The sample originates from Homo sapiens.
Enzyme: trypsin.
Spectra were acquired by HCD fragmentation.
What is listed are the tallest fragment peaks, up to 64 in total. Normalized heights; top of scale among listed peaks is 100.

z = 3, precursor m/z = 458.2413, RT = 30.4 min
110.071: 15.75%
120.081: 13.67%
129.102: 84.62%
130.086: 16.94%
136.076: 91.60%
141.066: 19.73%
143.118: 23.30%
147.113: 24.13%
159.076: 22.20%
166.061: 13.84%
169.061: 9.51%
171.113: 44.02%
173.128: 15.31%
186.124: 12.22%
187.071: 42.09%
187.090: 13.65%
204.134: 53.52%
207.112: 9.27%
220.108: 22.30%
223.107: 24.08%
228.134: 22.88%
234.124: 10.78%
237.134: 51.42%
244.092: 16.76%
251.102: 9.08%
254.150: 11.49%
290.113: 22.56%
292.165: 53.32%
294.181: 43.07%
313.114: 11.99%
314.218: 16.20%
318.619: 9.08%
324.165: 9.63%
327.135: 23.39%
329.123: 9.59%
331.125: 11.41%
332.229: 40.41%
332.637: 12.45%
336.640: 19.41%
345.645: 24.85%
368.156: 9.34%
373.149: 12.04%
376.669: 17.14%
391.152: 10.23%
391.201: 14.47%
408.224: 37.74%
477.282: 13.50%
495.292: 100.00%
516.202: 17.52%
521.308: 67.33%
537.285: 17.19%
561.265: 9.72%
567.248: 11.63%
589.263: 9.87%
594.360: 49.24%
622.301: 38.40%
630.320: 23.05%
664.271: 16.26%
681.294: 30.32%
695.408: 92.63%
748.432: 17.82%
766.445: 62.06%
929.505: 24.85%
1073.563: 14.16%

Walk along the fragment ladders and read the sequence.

The precursor appears at m/z 458.2413 with charge 3+; its neutral mass is 1371.702 Da.

y ladder, starting at 19.018 for water plus a proton, read from the C-terminus:
y1 147.113: +128.095 = K
y2 204.134: +57.021 = G
y3 332.229: +128.095 = K
y4 495.292: +163.063 = Y
y5 594.360: +99.068 = V
y6 695.408: +101.048 = T
y7 766.445: +71.037 = A
y8 929.505: +163.060 = Y
y10 1073.563: +144.058 = a mass that would fit G + S
Intact peptide (MH+) less the final y ion: 299.15 = a mass that would fit L/I + W

Combined: <gap 299.15><gap 144.058>YATVYKGK. These steps give only the mass of each gap.

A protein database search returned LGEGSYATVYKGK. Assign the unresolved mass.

299.15: LGE, 299.148 by calculation
144.058: GS, 144.053 by calculation
Calculated mass 1371.703 Da; observed 1371.702 Da.

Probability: 99%
Fragment assignments: 147.11 = y1, 204.13 = y2, 332.23 = y3, 495.29 = y4, 594.36 = y5, 695.41 = y6, 766.45 = y7, 929.51 = y8, 1073.56 = y10, 537.29 = y10 2+, 630.32 = y12 2+, 171.11 = b2, 129.10 = y1-H2O, 130.09 = y1-NH3, 186.12 = y2-H2O, 314.22 = y3-H2O, 477.28 = y4-H2O, 748.43 = y7-H2O, 589.26 = b6-H2O, 143.12 = a2, 159.08 = int(GE-CO), 169.06 = int(GE-H2O), 187.07 = int(GE), 223.11 = int(SY-CO), 244.09 = int(GEG), 251.10 = int(SY), 292.17 = int(YK), 331.13 = int(GEGS), 136.08 = immonium Y